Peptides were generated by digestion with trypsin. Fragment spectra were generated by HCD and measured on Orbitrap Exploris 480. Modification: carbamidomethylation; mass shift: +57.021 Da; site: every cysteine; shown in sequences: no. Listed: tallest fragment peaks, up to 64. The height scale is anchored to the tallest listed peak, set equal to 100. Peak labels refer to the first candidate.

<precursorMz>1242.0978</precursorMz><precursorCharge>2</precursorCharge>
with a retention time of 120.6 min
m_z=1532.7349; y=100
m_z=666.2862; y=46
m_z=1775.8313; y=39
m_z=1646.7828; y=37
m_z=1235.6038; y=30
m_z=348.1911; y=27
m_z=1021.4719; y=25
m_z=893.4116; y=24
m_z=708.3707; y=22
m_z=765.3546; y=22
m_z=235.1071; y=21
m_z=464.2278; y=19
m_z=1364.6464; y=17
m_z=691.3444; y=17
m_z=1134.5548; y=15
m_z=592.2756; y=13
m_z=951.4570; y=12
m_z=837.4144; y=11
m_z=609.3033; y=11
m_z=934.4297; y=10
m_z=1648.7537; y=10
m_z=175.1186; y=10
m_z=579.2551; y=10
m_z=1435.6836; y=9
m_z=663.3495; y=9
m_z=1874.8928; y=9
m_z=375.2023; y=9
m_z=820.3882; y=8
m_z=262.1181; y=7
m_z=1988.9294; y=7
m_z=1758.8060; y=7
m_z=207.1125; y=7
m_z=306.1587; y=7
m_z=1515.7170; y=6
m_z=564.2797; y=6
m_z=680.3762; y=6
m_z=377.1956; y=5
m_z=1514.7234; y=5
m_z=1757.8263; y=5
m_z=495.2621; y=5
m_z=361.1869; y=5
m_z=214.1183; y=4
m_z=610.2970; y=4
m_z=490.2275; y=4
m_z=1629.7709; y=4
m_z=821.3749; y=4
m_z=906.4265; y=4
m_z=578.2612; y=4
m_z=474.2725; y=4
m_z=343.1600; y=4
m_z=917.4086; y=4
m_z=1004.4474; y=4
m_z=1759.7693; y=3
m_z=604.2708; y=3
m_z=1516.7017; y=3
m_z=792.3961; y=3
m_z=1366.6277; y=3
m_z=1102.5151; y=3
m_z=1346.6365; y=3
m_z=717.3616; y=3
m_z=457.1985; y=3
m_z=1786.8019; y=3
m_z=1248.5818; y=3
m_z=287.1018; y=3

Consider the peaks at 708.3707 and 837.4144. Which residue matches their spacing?
The residue mass of glutamate (E) is 129.0426, which matches the gap of 129.0437.

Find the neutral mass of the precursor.
The value is 2482.181 Da, the product of (m/z − 1.00728) and 2.

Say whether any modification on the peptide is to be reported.
Nope.

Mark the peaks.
{"175.1186": "y1", "207.1125": "a2", "214.1183": "internal-NV", "235.1071": "b2", "262.1181": "internal-FN", "306.1587": "y2", "343.1600": "internal-NVE", "348.1911": "b3", "361.1869": "internal-FNV", "375.2023": "internal-LFN", "377.1956": "y3", "464.2278": "y4", "474.2725": "internal-LFNV", "490.2275": "internal-FNVE", "495.2621": "b4", "579.2551": "y5", "592.2756": "b5-NH3", "609.3033": "b5", "666.2862": "y6", "680.3762": "a6", "691.3444": "b6-NH3", "708.3707": "b6", "765.3546": "y7", "820.3882": "b7-NH3", "837.4144": "b7", "893.4116": "y8", "934.4297": "b8-NH3", "951.4570": "b8", "1004.4474": "y9-NH3", "1021.4719": "y9", "1102.5151": "b10-NH3", "1134.5548": "y10", "1235.6038": "y11", "1248.5818": "b11", "1346.6365": "y12-H2O", "1364.6464": "y12", "1435.6836": "y13", "1514.7234": "y14-H2O", "1515.7170": "y14-NH3", "1532.7349": "y14", "1646.7828": "y15", "1758.8060": "y16-NH3", "1775.8313": "y16", "1874.8928": "y17", "1988.9294": "y18"}

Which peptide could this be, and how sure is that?
AYLFNVENPAETLQQVSDSAMR
Assignment confidence: 0.99

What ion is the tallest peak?
At m/z 1532.7349: y14, corresponding to the last 14 residues (PAETLQQVSDSAMR), charge 1+.

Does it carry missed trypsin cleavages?
Missed cleavages: none.

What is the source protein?
Protein HflK (hflK, Q1ME84, Rhizobium johnstonii), residues 166 to 187 (shared; other genes: 3).

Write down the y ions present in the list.
y1, y2, y3, y4, y5, y6, y7, y8, y9, y10, y11, y12, y13, y14, y15, y16, y17 and y18.